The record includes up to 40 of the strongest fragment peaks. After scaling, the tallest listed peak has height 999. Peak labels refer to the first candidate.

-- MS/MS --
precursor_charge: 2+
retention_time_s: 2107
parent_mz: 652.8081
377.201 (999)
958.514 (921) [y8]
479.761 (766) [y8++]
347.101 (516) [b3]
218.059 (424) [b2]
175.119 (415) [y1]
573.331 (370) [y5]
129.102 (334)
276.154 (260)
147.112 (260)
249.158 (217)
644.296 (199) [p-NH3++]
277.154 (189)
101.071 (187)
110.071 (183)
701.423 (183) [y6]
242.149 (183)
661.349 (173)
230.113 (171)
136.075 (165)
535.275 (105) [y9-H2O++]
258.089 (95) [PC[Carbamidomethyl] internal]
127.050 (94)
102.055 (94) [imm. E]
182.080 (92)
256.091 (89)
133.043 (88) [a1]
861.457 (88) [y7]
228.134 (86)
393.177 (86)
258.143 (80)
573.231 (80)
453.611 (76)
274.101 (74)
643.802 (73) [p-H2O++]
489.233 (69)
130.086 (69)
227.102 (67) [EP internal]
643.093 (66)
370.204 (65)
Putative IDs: {"C[Carbamidomethyl]GEPC[Carbamidomethyl]KGEVLR": 0.99}
Formula: C52H89N17O18S2
Monoisotopic mass: 1303.6013 Da
Error: +0.3 ppm
Share of listed intensity explained: 50%
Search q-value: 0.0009
Observed mass: 1303.602 Da
Order taken from the database: C1-G2, G7-L10

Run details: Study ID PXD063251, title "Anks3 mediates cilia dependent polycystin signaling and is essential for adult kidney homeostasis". Source organism: Mus musculus. Proteolytic enzyme: trypsin. Note that the instrument was Q Exactive Plus.